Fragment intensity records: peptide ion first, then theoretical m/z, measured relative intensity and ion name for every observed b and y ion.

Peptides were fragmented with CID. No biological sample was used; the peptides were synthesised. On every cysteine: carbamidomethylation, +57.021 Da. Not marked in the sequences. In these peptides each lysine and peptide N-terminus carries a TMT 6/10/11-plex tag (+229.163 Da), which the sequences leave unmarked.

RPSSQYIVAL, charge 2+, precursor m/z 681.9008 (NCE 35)
<pre>
(386.2713, 20) b1
(474.7587, 160) b6^2
(531.3007, 560) b7^2
(580.8349, 1000) b8^2
(616.3535, 970) b9^2
(785.4467, 20) b5
(948.5101, 50) b6
(977.5302, 10) y9
(1061.5941, 100) b7
(1160.6625, 50) b8
</pre>

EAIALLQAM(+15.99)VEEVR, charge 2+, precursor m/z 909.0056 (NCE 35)
<pre>
(274.1874, 100) y2
(359.2128, 350) b1
(403.2299, 150) y3
(430.2499, 500) b2
(489.2397, 10) y8^2
(532.2725, 100) y4
(543.3340, 690) b3
(545.7817, 20) y9^2
(602.3237, 20) y10^2
(614.3711, 830) b4
(631.3409, 110) y5
(727.4551, 1000) b5
(729.9029, 30) y13^2
(778.3763, 210) y6
(840.5392, 750) b6
(849.4135, 310) y7
(968.5978, 440) b7
(977.4720, 410) y8
(1039.6349, 320) b8
(1090.5562, 510) y9
(1186.6703, 110) b9
(1203.6401, 360) y10
(1274.6772, 580) y11
(1285.7388, 110) b10
(1387.7614, 160) y12
(1414.7814, 110) b11
(1458.7985, 270) y13
(1543.8239, 190) b12
(1642.8923, 100) b13
</pre>

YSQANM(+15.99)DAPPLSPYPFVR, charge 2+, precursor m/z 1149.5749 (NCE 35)
<pre>
(393.2336, 40) b1
(480.2656, 30) b2
(518.3085, 50) y4
(608.3242, 70) b3
(679.3613, 50) b4
(679.8588, 20) y12^2
(681.3719, 10) y5
(778.4246, 180) y6
(793.4042, 80) b5
(865.4567, 160) y7
(940.4396, 30) b6
(978.5407, 10) y8
(1055.4666, 550) b7
(1075.5935, 90) y9
(1126.5037, 280) b8
(1172.6462, 530) y10
(1223.5564, 30) b9
(1243.6833, 1000) y11
(1358.7103, 50) y12
(1433.6932, 60) b11
(1505.7457, 10) y13
(1520.7252, 40) b12
(1619.7887, 20) y14
(1690.8258, 30) y15
(1780.8413, 30) b14
(1905.9164, 30) y17
</pre>

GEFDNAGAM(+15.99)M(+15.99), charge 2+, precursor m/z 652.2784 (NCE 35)
<pre>
(313.0887, 580) y2
(384.1258, 140) y3
(416.2343, 40) b2
(441.1472, 410) y4
(512.1843, 340) y5
(563.3027, 90) b3
(626.2272, 110) y6
(678.3297, 140) b4
(741.2542, 60) y7
(792.3726, 390) b5
(863.4097, 700) b6
(888.3226, 30) y8
(920.4312, 250) b7
(991.4683, 1000) b8
(1138.5037, 700) b9
</pre>